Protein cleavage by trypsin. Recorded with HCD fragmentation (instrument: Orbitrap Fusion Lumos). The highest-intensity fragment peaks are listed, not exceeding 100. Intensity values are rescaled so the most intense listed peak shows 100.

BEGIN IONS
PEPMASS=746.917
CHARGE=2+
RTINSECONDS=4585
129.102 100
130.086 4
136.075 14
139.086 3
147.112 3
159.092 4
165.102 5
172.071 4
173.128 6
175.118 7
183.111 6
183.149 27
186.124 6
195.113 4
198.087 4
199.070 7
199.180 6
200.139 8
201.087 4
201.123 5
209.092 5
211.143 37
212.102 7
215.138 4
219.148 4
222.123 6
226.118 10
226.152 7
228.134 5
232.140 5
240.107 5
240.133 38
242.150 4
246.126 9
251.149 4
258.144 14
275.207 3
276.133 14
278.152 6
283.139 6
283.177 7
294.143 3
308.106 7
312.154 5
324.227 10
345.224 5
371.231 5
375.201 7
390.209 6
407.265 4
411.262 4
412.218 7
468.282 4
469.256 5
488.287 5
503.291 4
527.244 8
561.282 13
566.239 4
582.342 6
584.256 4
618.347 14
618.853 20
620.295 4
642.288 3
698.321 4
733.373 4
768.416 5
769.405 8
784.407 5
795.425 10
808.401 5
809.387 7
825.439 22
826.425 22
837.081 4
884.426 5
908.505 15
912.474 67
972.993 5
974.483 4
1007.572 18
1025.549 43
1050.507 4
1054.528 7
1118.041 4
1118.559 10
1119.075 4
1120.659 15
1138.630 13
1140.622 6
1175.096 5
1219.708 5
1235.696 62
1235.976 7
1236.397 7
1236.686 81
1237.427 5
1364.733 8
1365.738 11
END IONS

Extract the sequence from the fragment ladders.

The neutral mass is 1491.819 Da for the 2+ precursor at m/z 746.917.

Stepping through the y ions from the C-terminus, beginning from water plus a proton (19.018):
y1 175.118: +156.100 = R
y3 469.256: +294.138 = perhaps F + F
y4 582.342: +113.086 = L/I
y5 768.416: +186.074 = W
y6 825.439: +57.023 = G
y7 912.474: +87.035 = S
y8 1025.549: +113.075 = L/I
y9 1138.630: +113.081 = L/I
y10 1235.696: +97.066 = P
y11 1364.733: +129.037 = E
End of the y ladder to MH+: 128.09 = K

Stepping through the b ions from the N-terminus, beginning from a proton (1.007):
b2 258.144: +257.137 = a mass that would fit E + K, or R + T
b4 468.282: +210.138 = a mass that would fit L/I + P

Combined: KEPLLSGWL{294.138}R. These steps give only the mass of each gap. Leu and Ile weigh the same, so both are written L.

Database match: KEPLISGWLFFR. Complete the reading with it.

- FF: calculated 294.137, observed 294.138
Whole peptide: calculated 1491.824 Da, measured 1491.819.

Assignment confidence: 99%
Peak assignments:
159.092 imm W
175.118 y1
240.133 b2-H2O
258.144 b2
324.227 int. PLI
371.231 int. LISG
411.262 int. PLIS
468.282 b4
469.256 y3
582.342 y4
618.347 y10²⁺
618.853 y10²⁺+i
768.416 y5
808.401 y6-NH3
825.439 y6
912.474 y7
1025.549 y8
1138.630 y9
1235.696 y10
1364.733 y11
1365.738 y11+i